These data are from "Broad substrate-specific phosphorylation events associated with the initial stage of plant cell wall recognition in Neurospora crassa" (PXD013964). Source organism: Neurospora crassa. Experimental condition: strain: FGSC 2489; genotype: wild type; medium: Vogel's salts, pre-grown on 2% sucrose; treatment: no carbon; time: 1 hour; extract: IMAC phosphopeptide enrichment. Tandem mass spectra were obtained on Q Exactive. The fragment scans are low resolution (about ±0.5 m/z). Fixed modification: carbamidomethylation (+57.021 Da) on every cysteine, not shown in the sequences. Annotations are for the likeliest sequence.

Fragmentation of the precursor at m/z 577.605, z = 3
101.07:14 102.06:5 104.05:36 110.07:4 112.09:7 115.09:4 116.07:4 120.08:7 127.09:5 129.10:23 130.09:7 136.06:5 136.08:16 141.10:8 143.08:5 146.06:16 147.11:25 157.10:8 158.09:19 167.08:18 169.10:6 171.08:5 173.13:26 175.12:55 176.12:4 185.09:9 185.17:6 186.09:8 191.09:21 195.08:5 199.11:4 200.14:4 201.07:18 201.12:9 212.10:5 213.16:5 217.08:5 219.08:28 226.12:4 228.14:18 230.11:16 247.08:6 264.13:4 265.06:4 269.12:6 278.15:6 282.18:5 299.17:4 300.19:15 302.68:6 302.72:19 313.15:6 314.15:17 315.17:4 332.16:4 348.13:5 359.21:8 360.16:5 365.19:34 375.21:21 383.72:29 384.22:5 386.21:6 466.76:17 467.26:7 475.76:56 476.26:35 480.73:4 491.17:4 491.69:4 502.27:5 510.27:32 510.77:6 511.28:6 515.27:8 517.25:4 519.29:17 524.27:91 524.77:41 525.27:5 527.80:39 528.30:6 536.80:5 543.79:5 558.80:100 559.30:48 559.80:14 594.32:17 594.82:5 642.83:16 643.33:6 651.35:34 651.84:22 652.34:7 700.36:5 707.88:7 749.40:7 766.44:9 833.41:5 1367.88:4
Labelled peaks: y1 at 175.12, y3 at 359.21, y4 at 515.27, y7 at 766.44, y7(2+) at 383.72, y9(2+) at 475.76, y10(2+) at 559.30, y12(2+) at 643.33, y13(2+) at 700.36, b2 at 219.08, b3 at 332.16, b5 at 517.25, y1-H2O at 157.10, y1-NH3 at 158.09, y7-NH3 at 749.40, y9-H2O(2+) at 466.76, y10-H3PO4(2+) at 510.27, y14-H3PO4(2+) at 707.88, b2-H2O at 201.07, b3-H2O at 314.15, a2 at 191.09, y5-H2O or y12-H3PO4(2+) at 594.32, y13-H3PO4(2+) or y6-H2O at 651.35, Imm-M at 104.05
ID: MSLNAPS[+79.9663]PSPGPRPSR
Conf.: 0.60
Next best: MSLNAPSPS[+79.9663]PGPRPSR (confidence 0.40)
The doubt is over which residue is modified.